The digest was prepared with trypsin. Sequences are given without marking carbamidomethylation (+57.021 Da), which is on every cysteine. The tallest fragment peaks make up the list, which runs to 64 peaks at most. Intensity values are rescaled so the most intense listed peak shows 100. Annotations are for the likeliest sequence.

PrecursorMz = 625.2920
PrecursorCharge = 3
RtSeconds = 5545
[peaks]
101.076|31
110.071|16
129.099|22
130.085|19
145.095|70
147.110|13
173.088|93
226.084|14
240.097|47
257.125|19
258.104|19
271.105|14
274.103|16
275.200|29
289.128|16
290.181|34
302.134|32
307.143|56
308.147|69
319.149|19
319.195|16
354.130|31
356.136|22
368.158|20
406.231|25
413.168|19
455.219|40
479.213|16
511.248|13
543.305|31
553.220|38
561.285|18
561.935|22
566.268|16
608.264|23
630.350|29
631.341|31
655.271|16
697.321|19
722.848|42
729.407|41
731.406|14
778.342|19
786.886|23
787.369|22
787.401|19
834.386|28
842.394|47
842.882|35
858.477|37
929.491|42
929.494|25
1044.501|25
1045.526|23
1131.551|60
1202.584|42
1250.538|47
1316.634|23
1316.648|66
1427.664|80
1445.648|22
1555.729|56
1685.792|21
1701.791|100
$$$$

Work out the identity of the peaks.
147.110 -> y1, 543.305 -> y4, 630.350 -> y5, 729.407 -> y6, 929.491 -> y8, 1044.501 -> y9, 1131.551 -> y10, 566.268 -> y10(2+), 1202.584 -> y11, 1316.634 -> y12, 722.848 -> y13(2+), 786.886 -> y14(2+), 1701.791 -> y15, 302.134 -> b3, 130.085 -> y1-17, 1427.664 -> y13-17, 1555.729 -> y14-17, 842.394 -> y15-18(2+), 842.882 -> y15-17(2+), 413.168 -> b4-17, 655.271 -> b6-17, 145.095 -> a2, 257.125 -> internal QQ, 274.103 -> internal ASD, 110.071 -> imm. H

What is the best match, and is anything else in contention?
1) TAEQQNASDAEVSHMKK (prob. 99%)

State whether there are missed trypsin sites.
Cleavage was missed after K16, for a total of 1.

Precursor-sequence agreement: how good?
Theoretical m/z = 625.2951, thus error = -5.0 ppm.

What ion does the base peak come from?
Identity of m/z 1701.791: y15 - the last 15 residues (EQQNASDAEVSHMKK), charge 1+.